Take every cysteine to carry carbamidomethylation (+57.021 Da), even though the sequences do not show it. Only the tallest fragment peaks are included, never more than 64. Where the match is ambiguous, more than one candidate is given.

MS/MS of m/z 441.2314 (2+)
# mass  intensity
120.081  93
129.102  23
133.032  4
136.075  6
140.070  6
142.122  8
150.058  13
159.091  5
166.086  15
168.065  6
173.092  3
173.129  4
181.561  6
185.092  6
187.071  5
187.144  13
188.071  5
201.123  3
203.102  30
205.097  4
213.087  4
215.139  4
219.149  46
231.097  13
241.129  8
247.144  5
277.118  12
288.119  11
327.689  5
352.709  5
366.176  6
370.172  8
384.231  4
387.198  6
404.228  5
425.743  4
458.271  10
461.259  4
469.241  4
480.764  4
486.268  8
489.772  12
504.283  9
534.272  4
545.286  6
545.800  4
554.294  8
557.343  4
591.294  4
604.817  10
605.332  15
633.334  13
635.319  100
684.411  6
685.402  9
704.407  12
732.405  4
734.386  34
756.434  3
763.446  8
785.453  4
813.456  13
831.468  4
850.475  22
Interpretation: FVTREVM
Estimated confidence: very high
Modified residues: none
Molecular formula: C39H64N10O11S
Error: +0.6 ppm
Precursor neutral mass: 880.448 Da
Assigned peaks: y1 150.058, y4 534.272, y5 635.319, y6 734.386, b2 247.144, b5 633.334, b6 732.405, a2 219.149, a6 704.407, internal VT-CO 173.129, internal VT 201.123, internal TRE 387.198, internal VTRE 486.268, imm. F 120.081

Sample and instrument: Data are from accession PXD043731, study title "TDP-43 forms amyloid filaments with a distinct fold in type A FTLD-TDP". Sample from Homo sapiens. The proteins were cleaved with chymotrypsin. The fragmentation method was HCD, and the measurements were made on Orbitrap Eclipse.